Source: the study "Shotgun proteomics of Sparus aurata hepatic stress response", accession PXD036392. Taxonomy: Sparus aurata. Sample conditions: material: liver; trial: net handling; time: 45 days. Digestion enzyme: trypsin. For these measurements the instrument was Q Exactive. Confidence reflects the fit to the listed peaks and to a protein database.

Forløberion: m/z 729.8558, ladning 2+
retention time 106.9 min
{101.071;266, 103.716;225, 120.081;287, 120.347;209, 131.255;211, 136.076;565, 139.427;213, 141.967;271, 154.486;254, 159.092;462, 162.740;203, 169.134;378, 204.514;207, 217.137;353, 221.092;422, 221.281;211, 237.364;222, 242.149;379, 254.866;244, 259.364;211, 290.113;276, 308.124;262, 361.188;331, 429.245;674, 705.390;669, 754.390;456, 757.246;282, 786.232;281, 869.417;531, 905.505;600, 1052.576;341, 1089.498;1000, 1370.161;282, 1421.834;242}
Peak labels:
mz,ion
754.390,y6
869.417,y7 +D
1089.498,y9 +GY
242.149,b3 +GAL
101.071,a2
120.081,imm F
136.076,imm Y
Match: GALQGYDMSTFIR (confidence 90%)
Monoisotopic mass: 1457.6973 Da; Share of listed intensity explained: 29%; Cleavages seen: 4 of 12; Species: Sparus aurata; Stretches of unproven order: G1-L3, G5-Y6, M8-R13
Looks chimeric with: YGSVFTVYLGPQK, 2+, precursor 729.88. Ions: b2 221.092, b3 308.124, y4 429.245, y6 705.390, y8 905.505, y9 1052.576